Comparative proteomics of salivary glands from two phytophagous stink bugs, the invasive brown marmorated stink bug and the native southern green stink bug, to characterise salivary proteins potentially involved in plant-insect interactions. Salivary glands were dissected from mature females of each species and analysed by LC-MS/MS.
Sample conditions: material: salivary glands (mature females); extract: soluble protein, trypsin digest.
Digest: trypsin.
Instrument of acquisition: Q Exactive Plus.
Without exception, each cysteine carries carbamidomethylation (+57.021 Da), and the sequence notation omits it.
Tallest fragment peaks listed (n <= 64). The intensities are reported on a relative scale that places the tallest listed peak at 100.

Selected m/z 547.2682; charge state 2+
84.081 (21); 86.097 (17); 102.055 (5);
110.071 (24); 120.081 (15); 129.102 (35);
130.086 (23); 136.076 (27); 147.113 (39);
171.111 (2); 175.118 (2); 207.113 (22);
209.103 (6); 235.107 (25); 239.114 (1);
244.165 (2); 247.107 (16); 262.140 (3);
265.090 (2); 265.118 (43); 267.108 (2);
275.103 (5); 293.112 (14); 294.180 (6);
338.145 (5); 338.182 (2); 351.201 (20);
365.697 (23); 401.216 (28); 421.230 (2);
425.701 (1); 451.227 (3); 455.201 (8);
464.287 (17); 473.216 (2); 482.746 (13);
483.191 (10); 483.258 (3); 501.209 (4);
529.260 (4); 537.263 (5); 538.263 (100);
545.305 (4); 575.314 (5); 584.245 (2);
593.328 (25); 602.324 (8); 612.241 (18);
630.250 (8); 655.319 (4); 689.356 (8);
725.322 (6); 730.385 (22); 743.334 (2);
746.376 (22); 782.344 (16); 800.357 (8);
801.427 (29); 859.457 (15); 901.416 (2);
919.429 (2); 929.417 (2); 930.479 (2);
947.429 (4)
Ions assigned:
147.113 → y1
294.180 → y2
351.201 → y3
464.287 → y4
593.328 → y5
730.385 → y6
365.697 → y6²⁺
801.427 → y7
401.216 → y7²⁺
482.746 → y8²⁺
293.112 → b2
501.209 → b4
630.250 → b5
743.334 → b6
800.357 → b7
947.429 → b8
129.102 → y1-H2O
130.086 → y1-NH3
575.314 → y5-H2O
275.103 → b2-H2O
612.241 → b5-H2O
725.322 → b6-H2O
782.344 → b7-H2O
929.417 → b8-H2O
102.055 → a1
265.118 → a2
473.216 → a4
919.429 → a8
538.263 → p-H2O²⁺
171.111 → internal IG
207.113 → internal YA-CO
209.103 → internal AH
235.107 → internal YA
239.114 → internal HE-CO
267.108 → internal HE
338.145 → internal AHE
451.227 → internal AHEI
84.081 → imm K-NH3
86.097 → imm L/I
110.071 → imm H
120.081 → imm F
136.076 → imm Y
Shortlist: {"EYAHEIGFK": "99%"}
Formula: C51H72N12O15
Error: -2.0 ppm
Share of listed intensity explained: 85%
Bonds covered: 8 of 8
Measured neutral mass: 1092.522 Da
Order not fixed by the main ion series: none